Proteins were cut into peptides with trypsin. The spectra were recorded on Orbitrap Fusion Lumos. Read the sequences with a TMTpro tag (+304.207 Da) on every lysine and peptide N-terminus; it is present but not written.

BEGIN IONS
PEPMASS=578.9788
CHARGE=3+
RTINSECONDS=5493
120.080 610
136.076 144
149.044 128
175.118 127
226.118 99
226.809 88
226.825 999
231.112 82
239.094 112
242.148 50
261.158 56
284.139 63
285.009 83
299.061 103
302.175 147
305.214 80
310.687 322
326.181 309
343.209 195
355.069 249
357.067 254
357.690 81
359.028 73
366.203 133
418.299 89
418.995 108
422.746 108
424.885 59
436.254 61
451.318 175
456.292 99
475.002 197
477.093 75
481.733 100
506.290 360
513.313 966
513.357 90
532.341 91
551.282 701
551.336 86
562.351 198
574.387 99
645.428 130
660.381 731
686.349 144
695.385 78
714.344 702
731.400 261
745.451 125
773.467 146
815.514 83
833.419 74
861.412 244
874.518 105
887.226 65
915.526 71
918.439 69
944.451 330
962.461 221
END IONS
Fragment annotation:
y1 +R 175.118
y3 +PA 343.209
y4 +L 456.292
y5 +G 513.313
y6 +F 660.381
y7 +L 773.467
y8 +T 874.518
b1 +M 436.254
b2 +D 551.282
b3 +Y 714.344
b4 +F 861.412
b5 +T 962.461
y3-NH3 326.181
b5-H2O 944.451
a3 686.349
a4 833.419
int(LF) 261.158
imm F 120.080
imm Y 136.076
tag ion 305.214
Call: MDYFTLFGLPAR
Posterior probability: 0.99
Could also be: nothing close
PTMs: only the fixed ones; Share of listed intensity explained: 51%; Backbone bonds with an ion: 10 of 11; Neutral mass: 1733.915 Da; Order not fixed by the main ion series: P10-A11